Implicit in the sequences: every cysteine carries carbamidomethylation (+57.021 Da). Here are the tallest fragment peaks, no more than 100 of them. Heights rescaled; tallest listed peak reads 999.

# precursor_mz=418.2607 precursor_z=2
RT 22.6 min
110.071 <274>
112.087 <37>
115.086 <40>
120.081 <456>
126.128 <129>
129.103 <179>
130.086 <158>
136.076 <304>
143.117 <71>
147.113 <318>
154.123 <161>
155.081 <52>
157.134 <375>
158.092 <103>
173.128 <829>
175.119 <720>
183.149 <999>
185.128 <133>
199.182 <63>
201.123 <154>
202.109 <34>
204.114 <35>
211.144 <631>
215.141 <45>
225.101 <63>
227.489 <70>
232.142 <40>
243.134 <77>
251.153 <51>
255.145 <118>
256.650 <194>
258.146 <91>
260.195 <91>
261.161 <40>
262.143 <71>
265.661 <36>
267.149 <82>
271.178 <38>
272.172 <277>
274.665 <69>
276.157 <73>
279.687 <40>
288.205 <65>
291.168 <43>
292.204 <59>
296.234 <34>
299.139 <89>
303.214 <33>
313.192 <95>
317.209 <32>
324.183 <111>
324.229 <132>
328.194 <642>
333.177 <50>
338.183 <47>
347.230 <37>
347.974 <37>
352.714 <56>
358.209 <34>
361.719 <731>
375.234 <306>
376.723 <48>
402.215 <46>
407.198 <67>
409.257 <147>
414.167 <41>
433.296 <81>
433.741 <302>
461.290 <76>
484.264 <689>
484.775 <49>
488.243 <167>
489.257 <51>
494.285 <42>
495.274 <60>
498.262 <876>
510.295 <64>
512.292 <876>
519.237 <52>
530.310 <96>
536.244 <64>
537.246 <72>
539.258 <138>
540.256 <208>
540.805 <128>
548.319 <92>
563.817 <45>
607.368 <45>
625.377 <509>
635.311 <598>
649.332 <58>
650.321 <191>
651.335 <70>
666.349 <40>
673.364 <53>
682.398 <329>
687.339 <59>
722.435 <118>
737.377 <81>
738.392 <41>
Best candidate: IPLSHIR
Confidence: 0.60
Runners-up: IPLHSIR (0.35)
Precursor neutral mass: 834.507 Da
Fragment assignments for the first candidate: {"a2+": 183.149, "y4+": 512.292, "y6++": 361.719, "y1+": 175.119, "b2+": 211.144, "y5+": 625.377, "Imm-H": 110.071, "y4++": 256.650, "precursor-H2O++": 409.257, "b3+": 324.229, "y6+": 722.435, "y1-NH3+": 158.092, "b5-H2O+": 530.310, "y5++": 313.192, "b5+": 548.319, "b5++": 274.665, "y2+": 288.205, "y4-NH3+": 495.274, "y6-H2O++": 352.714, "int LSH": 338.183, "y5-H2O+": 607.368, "y4-H2O+": 494.285, "y2-NH3+": 271.178, "Imm-R-NH3": 112.087, "b5-H2O++": 265.661, "a3+": 296.234}

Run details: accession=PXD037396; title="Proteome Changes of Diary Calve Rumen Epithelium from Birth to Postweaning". The sample was sourced from Bos taurus. Recorded for this sample: strain: Holstein; material: rumen epithelium. The proteins were cleaved with trypsin. Spectra were recorded on Q Exactive HF using HCD fragmentation.